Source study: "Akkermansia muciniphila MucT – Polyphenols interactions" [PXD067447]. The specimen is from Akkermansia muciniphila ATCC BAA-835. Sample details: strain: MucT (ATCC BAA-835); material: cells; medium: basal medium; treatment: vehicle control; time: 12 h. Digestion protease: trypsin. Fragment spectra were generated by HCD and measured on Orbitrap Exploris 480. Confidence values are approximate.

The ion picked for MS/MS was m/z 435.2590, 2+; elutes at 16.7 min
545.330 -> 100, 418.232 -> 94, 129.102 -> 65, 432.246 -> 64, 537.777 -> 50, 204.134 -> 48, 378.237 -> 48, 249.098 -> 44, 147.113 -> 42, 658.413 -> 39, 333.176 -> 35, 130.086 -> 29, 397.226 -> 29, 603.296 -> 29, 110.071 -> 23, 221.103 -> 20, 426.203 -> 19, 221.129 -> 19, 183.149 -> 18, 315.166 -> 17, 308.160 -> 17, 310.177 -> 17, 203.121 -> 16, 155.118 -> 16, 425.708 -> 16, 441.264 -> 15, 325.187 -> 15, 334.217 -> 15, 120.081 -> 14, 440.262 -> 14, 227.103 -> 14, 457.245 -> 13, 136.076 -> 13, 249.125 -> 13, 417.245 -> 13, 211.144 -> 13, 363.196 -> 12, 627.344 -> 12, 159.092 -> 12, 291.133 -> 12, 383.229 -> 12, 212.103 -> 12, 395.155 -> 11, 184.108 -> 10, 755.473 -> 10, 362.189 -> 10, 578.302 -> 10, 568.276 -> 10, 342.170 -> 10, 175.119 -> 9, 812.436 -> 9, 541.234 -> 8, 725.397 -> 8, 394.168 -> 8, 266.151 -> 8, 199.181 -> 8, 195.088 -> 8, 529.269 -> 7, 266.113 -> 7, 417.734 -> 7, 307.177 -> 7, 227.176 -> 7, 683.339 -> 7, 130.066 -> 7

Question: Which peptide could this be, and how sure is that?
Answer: NPLIVEGK
Match probability: 0.99

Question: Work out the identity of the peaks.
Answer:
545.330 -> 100 [y5], 418.232 -> 94 [unassigned], 129.102 -> 65 [y1-H2O], 432.246 -> 64 [y4], 537.777 -> 50 [unassigned], 204.134 -> 48 [y2], 378.237 -> 48 [y7 2+], 249.098 -> 44 [unassigned], 147.113 -> 42 [y1], 658.413 -> 39 [y6], 333.176 -> 35 [y3], 130.086 -> 29 [y1-NH3], 397.226 -> 29 [unassigned], 603.296 -> 29 [unassigned], 110.071 -> 23 [unassigned], 221.103 -> 20 [unassigned], 426.203 -> 19 [unassigned], 221.129 -> 19 [unassigned], 183.149 -> 18 [unassigned], 315.166 -> 17 [y3-H2O], 308.160 -> 17 [b3-NH3], 310.177 -> 17 [unassigned], 203.121 -> 16 [unassigned], 155.118 -> 16 [unassigned], 425.708 -> 16 [unassigned], 441.264 -> 15 [unassigned], 325.187 -> 15 [b3], 334.217 -> 15 [unassigned], 120.081 -> 14 [unassigned], 440.262 -> 14 [unassigned], 227.103 -> 14 [unassigned], 457.245 -> 13 [unassigned], 136.076 -> 13 [unassigned], 249.125 -> 13 [unassigned], 417.245 -> 13 [unassigned], 211.144 -> 13 [unassigned], 363.196 -> 12 [unassigned], 627.344 -> 12 [unassigned], 159.092 -> 12 [unassigned], 291.133 -> 12 [unassigned], 383.229 -> 12 [unassigned], 212.103 -> 12 [b2], 395.155 -> 11 [unassigned], 184.108 -> 10 [a2], 755.473 -> 10 [y7], 362.189 -> 10 [unassigned], 578.302 -> 10 [unassigned], 568.276 -> 10 [unassigned], 342.170 -> 10 [unassigned], 175.119 -> 9 [unassigned], 812.436 -> 9 [unassigned], 541.234 -> 8 [unassigned], 725.397 -> 8 [unassigned], 394.168 -> 8 [unassigned], 266.151 -> 8 [unassigned], 199.181 -> 8 [unassigned], 195.088 -> 8 [unassigned], 529.269 -> 7 [unassigned], 266.113 -> 7 [unassigned], 417.734 -> 7 [unassigned], 307.177 -> 7 [b3-H2O], 227.176 -> 7 [unassigned], 683.339 -> 7 [unassigned], 130.066 -> 7 [unassigned]

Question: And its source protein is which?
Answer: Pyruvate flavodoxin/ferredoxin oxidoreductase domain protein (Amuc_0799, B2UQ98), residues 1127 to 1134.